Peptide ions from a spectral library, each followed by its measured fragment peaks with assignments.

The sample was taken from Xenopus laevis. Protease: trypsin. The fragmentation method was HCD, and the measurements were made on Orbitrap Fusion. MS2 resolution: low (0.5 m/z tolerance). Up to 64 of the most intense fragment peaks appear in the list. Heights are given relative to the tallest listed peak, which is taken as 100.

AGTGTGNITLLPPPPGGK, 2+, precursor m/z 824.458
129.14   5.0
130.12   3.3
136.17   3.9
155.01   3.5
175.14   3.4
199.20   2.9
200.27   4.2
211.11   4.3
244.22   4.0
261.23   3.4 "y3"
269.17   5.0 "b4-H2O"
272.12   5.5
327.03   4.3
339.19   5.2
342.12   3.3
358.13   11.4 "y4"
369.34   3.1
375.21   2.8
408.98   3.3
427.21   4.8 "b6-H2O"
437.24   3.5 "y5-H2O"
455.21   33.6 "y5"
456.19   9.0 "y5 iso1"
496.16   2.7
521.24   6.3
524.19   6.3
541.18   6.0 "b7-H2O"
542.29   6.6 "b7-NH3"
552.24   25.4 "y6"
553.32   7.0 "y6 iso1"
640.35   4.5
649.31   100.0 "y7"
650.28   29.8 "y7 iso1"
651.29   8.1
654.20   6.2 "b8-H2O"
655.24   6.2
738.16   3.7
756.40   3.6
762.36   9.5 "y8"
763.44   7.6
774.84   4.2
797.53   4.2
816.26   4.8
850.38   4.2
869.43   6.4 "b10-NH3"
875.57   6.1 "y9"
927.46   5.9
964.39   4.8
976.55   15.3 "y10"
977.50   14.1
991.56   4.7
992.62   4.2
1000.58   2.9
1001.42   2.3
1023.96   2.5
1089.53   4.0 "y11"
1112.95   3.1
1203.76   2.9 "y12"
1204.70   3.3
1222.65   2.2
1261.67   4.8
1288.72   2.5
1292.74   2.8
1361.96   3.3
Conf.: 99%

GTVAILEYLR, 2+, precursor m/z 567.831
129.15   14.5
136.06   11.4 "imm(Y)"
157.05   10.8 "y1-H2O"
159.07   17.8 "b2"
175.06   29.7 "y1"
185.16   12.0
201.09   8.5
212.14   8.1
240.10   58.9 "b3-H2O"
258.20   22.8 "b3"
284.08   10.6
288.17   8.3 "y2"
301.19   7.6 "a4"
311.24   7.9 "b4-H2O"
325.11   4.7
329.19   27.2 "b4"
330.09   7.9
397.30   9.1
424.32   6.0 "b5-H2O"
434.18   8.6 "y3-NH3"
451.31   25.1 "y3"
452.16   9.5 "y3 iso1"
482.34   7.7
484.34   6.1
538.85   8.5
559.26   6.7
580.29   35.8 "y4"
581.25   15.3 "y4 iso1"
608.29   4.5
623.60   4.2
644.45   4.4
693.36   100.0 "y5"
694.34   52.4 "y5 iso1"
695.40   6.6
701.08   3.9
708.94   6.6
750.40   5.6
758.29   3.6
773.13   3.4
794.58   3.7
806.42   61.5 "y6"
807.40   42.0
859.44   4.4 "y7-H2O"
877.44   68.0 "y7"
878.47   53.0
879.52   4.1
902.19   2.2
942.52   2.2 "b9-H2O"
951.33   1.6
963.72   3.6
976.56   10.6 "y8"
977.59   9.9
1004.68   2.0
1020.61   1.6
1044.69   1.4
1049.30   1.7
1060.29   1.9
1074.13   1.6
1141.53   1.8
Conf.: 99%

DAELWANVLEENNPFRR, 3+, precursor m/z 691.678
129.14   15.4
136.11   7.5
159.09   20.2 "imm(W)"
175.17   12.5 "y1"
187.04   27.2 "b2"
197.18   7.9
200.11   6.5
201.04   5.6
215.21   6.5
230.07   9.6
244.12   7.1
285.13   6.3
316.10   22.2 "b3"
329.09   4.4
355.09   5.1
365.17   4.4
373.18   6.8
395.12   6.5
429.20   7.0 "b4"
438.11   6.4
461.02   7.7
484.27   6.9
485.30   6.1
486.30   7.1
500.20   6.2
524.50   5.6
531.38   6.3 "y8²⁺"
554.56   8.5
558.02   9.7
588.13   15.3 "y9²⁺"
639.48   8.6
641.49   8.4
649.33   9.0
694.57   22.3 "y11²⁺"
729.57   27.9
730.36   23.5
741.91   8.5
746.68   6.1
759.97   7.7
772.72   6.5
805.40   10.9
823.03   100.0 "y13²⁺"
823.92   17.4
848.18   11.8
879.32   20.8 "y14²⁺"
879.96   37.0
910.57   5.1
932.38   9.4 "y7"
935.38   6.0
944.04   16.4 "y15²⁺"
976.00   5.2
979.93   4.7
1010.52   6.6
1026.47   4.0
1030.46   5.7
1058.83   5.6
1065.27   5.3
1083.77   4.5
1113.36   3.6
1145.68   3.7
1181.39   5.6
1239.51   4.9
1266.34   3.4
1374.65   3.4
Conf.: 99%

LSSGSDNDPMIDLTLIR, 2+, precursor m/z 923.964
129.07   15.8
130.15   5.5
136.13   9.8
173.12   7.6 "a2"
175.06   15.2 "y1"
183.06   7.2 "b2-H2O"
201.11   9.1 "b2"
214.12   15.0
242.14   7.3
243.06   15.4
244.16   8.8
288.23   7.2
326.21   6.8
328.15   6.2 "b4-NH3"
342.16   5.8
355.52   7.1
356.22   15.1
401.27   7.8 "y3"
444.11   4.8
457.12   5.2
489.22   5.5
502.28   10.7 "y4"
504.73   5.3
536.34   6.8 "y9²⁺"
576.27   9.7
613.31   9.3
615.45   14.4 "y5"
650.45   4.8
655.31   5.0
663.24   4.7
693.47   4.9
710.33   21.0
711.27   6.3
730.40   21.7 "y6"
731.36   6.4 "y6 iso1"
776.26   6.9 "b8"
788.45   9.1
822.27   5.1
837.01   5.7
843.47   13.6 "y7"
896.81   5.0
909.44   6.0
915.13   5.4 "precursor-H2O²⁺"
974.57   8.1 "y8"
995.49   5.5
1043.53   5.3
1071.56   100.0 "y9"
1072.55   53.8 "y9 iso1"
1073.54   10.2
1077.60   7.0
1080.88   6.2
1107.77   4.7
1119.20   4.7
1186.64   14.0 "y10"
1187.68   9.6 "y10 iso1"
1300.63   8.5 "y11"
1301.75   6.4 "y11 iso1"
1401.65   6.4
1402.71   6.4
1403.78   6.2
1415.70   8.6 "y12"
1502.76   5.0 "y13"
1511.68   5.8
1575.79   7.0
Conf.: 99%